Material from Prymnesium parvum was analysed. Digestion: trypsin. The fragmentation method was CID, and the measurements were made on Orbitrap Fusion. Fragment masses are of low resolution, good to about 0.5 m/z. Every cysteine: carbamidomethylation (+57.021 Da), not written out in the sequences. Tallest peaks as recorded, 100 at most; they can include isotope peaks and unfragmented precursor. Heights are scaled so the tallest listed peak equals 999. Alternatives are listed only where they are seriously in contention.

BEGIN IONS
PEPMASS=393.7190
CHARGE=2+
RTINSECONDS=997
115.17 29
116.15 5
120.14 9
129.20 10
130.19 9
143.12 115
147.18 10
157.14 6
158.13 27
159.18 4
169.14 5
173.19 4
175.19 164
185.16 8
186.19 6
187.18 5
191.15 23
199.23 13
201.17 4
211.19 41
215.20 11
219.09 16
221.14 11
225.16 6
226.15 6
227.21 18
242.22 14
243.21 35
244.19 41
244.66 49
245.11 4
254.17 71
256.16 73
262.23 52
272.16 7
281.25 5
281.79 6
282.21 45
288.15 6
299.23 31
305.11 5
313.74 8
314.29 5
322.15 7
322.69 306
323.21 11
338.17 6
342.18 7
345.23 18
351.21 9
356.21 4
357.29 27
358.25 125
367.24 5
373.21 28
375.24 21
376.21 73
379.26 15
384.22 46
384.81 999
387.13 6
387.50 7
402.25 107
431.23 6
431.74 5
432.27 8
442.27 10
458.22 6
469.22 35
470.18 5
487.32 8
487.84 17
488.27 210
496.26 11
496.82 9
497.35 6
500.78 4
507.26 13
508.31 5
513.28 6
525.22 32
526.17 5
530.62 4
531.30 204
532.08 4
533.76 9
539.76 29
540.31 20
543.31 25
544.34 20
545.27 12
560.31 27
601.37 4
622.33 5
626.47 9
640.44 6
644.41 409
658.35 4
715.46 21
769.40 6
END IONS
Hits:
* AALEGTPK (prob. 99%)
Formula: C34H59N9O12
Precursor mass error: -6.2 ppm
Intensity explained: 63%
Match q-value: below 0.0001
From protein: Uncharacterized protein (AB1Y20_011375, A0AB34IPZ0)
Matched peaks:
244.19  y2
402.25  y4
531.30  y5
644.41  y6
322.69  y6^2
715.46  y7
358.25  y7^2
143.12  b2
256.16  b3
543.31  b6
384.22  y4-H2O
525.22  b6-H2O
115.17  a2
357.29  a4
384.81  prec-H2O^2
526.17  b6-H2O iso1